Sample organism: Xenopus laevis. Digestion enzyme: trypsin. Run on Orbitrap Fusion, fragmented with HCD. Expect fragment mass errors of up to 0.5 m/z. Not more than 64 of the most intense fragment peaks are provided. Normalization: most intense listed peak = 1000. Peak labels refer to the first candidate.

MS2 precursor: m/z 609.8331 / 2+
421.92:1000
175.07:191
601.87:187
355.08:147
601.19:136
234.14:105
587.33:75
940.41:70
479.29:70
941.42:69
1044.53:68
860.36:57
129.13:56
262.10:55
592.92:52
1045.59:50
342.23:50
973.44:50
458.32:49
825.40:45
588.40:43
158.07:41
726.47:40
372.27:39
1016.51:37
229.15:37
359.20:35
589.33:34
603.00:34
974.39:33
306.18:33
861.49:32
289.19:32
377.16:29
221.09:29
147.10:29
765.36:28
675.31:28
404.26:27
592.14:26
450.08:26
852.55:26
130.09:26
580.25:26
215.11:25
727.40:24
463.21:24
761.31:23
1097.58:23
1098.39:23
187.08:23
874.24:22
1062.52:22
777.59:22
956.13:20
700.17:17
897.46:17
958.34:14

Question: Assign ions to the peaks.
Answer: y7(2+) at 421.92, y1 at 175.07, a2 at 234.14, y5 at 587.33, y8-17 at 940.41, y8(2+) at 479.29, b9 at 1044.53, b7 at 860.36, b2 at 262.10, b9 isotope at 1045.59, y3-17 at 342.23, b8 at 973.44, y4 at 458.32, y7-17 at 825.40, y1-17 at 158.07, y6-17 at 726.47, a9 at 1016.51, y2-17 at 229.15, b8 isotope at 974.39, b7 isotope at 861.49, b3 at 377.16, y6-17 isotope at 727.40, b6 at 761.31

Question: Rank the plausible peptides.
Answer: NFDVREVIAR, probability 99%

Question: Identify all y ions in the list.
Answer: y1, y4, y5, y7 and y8.

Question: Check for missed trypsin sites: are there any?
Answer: Yes, 1; the enzyme did not cut after R5.

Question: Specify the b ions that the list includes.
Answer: b2, b3, b6, b7, b8 and b9.

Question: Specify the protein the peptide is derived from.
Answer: Methylcrotonoyl-CoA carboxylase beta chain, mitochondrial (mccc2.S, A2VD97), residues 327 to 336 (not unique: other genes encoding it, 1).